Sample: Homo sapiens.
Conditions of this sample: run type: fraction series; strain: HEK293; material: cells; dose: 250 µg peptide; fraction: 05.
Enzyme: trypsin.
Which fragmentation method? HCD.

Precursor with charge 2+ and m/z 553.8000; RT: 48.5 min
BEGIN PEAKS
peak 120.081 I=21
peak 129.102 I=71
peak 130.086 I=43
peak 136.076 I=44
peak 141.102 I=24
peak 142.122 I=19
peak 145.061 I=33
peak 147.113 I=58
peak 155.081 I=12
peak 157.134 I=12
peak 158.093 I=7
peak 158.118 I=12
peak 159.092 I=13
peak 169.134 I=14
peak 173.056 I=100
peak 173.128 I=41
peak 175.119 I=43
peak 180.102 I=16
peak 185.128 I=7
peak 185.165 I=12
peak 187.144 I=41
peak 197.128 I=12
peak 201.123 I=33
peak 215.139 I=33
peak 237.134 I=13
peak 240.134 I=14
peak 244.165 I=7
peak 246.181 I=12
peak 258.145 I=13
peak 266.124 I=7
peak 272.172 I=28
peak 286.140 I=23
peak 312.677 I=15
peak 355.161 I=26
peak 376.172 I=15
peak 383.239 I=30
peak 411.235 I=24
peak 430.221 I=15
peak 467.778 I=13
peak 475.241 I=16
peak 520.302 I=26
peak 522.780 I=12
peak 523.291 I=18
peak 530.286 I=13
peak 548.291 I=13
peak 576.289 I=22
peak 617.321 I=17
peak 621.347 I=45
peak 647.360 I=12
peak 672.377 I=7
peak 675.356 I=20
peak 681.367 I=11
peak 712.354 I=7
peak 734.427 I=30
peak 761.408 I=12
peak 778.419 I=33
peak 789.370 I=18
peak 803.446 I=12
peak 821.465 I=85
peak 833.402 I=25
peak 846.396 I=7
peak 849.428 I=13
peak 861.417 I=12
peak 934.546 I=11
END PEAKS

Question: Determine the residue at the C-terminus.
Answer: K, lysine.

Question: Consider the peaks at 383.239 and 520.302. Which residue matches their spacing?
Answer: Subtraction gives 137.063, which matches the residue mass of histidine (H) (137.059).

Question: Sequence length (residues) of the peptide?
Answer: A total of 9 residues.

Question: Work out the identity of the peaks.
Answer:
147.113: y1
246.181: y2
383.239: y3
520.302: y4
621.347: y5
734.427: y6
821.465: y7
411.235: y7²⁺
934.546: y8
467.778: y8²⁺
173.056: b1
286.140: b2
861.417: b7
129.102: y1-H2O
130.086: y1-NH3
803.446: y7-H2O
355.161: b3-H2O
145.061: a1
258.145: a2
173.128: int IS-CO
187.144: int IT-CO
197.128: int IT-H2O
201.123: int IS
215.139: int IT
237.134: int HV
376.172: int THH
475.241: int THHV

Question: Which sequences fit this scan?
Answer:
  [+43.0058]-EISITHHVK, confident

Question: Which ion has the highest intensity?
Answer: The ion observed at m/z 173.056 is b1. It represents the first residue (E), charge 1+.